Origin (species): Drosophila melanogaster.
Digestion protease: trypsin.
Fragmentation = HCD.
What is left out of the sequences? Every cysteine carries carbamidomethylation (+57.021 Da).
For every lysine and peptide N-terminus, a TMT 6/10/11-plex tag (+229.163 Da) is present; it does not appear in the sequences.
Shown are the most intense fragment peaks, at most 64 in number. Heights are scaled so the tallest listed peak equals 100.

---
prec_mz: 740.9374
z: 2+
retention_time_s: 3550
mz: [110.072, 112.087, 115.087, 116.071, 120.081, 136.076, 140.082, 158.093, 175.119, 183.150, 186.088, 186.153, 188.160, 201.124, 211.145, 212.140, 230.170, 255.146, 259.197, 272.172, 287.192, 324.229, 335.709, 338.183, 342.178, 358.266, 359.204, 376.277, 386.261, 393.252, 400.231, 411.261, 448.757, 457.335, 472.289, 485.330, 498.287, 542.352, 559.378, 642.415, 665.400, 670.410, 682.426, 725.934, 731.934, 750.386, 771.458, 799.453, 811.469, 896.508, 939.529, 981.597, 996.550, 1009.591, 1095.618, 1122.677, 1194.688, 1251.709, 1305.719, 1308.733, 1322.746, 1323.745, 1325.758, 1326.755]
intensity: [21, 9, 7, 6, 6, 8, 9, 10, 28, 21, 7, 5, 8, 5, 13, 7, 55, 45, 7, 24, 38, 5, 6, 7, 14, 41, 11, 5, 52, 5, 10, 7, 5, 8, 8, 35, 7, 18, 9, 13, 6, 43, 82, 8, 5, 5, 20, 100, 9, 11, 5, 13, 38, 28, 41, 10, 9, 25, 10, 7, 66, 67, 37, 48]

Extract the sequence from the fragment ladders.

For the precursor at m/z 740.9374 in charge state 2+, the neutral mass is 1479.860 Da.

The y ladder begins at 19.018 (water plus a proton) and is read from the C-terminus:
y1 175.119: +156.101 = R
y2 272.172: +97.053 = P
y3 359.204: +87.032 = S
y4 472.289: +113.085 = L/I
y6 682.426: +210.137 = a gap that fits L/I + P (order open)
y7 811.469: +129.043 = E
y8 939.529: +128.060 = Q
y9 996.550: +57.021 = G
y10 1095.618: +99.068 = V
y11 1194.688: +99.070 = V
The whole peptide (MH+) lies 286.18 above the last y ion, matching G with the terminal +229.16

b series (read from the N-terminus; start 1.007, a proton):
b1 287.192: +286.185 = G with the terminal +229.16
b2 386.261: +99.069 = V
b3 485.330: +99.069 = V
b4 542.352: +57.022 = G
b5 670.410: +128.058 = Q
b6 799.453: +129.043 = E
b7 896.508: +97.055 = P
b8 1009.591: +113.083 = L/I
b9 1122.677: +113.086 = L/I
Gap from the last b ion to MH+ - H2O: 340.18 = an open gap

The sequence assigned to this spectrum is GVVGQEPILSPR, and its computed mass is 1479.861 Da. The ladders do not distinguish L from I.

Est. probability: 0.99
Ions assigned:
  175.119 y1 +R
  272.172 y2 +P
  359.204 y3 +S
  472.289 y4 +L
  682.426 y6 +PI
  811.469 y7 +E
  939.529 y8 +Q
  996.550 y9 +G
  1095.618 y10 +V
  1194.688 y11 +V
  287.192 b1 +G
  386.261 b2 +V
  485.330 b3 +V
  542.352 b4 +G
  670.410 b5 +Q
  799.453 b6 +E
  896.508 b7 +P
  1009.591 b8 +I
  1122.677 b9 +L
  158.093 y1-NH3
  255.146 y2-NH3
  342.178 y3-NH3
  665.400 y6-NH3
  259.197 a1
  358.266 a2
  457.335 a3
  642.415 a5
  771.458 a6
  981.597 a8
  731.934 parent-H2O^2
  183.150 internal-PI-CO
  186.088 internal-GQ
  201.124 internal-LS
  211.145 internal-PI
  324.229 internal-PIL
  411.261 internal-PILS
  112.087 Imm-R-NH3
  230.170 intact tag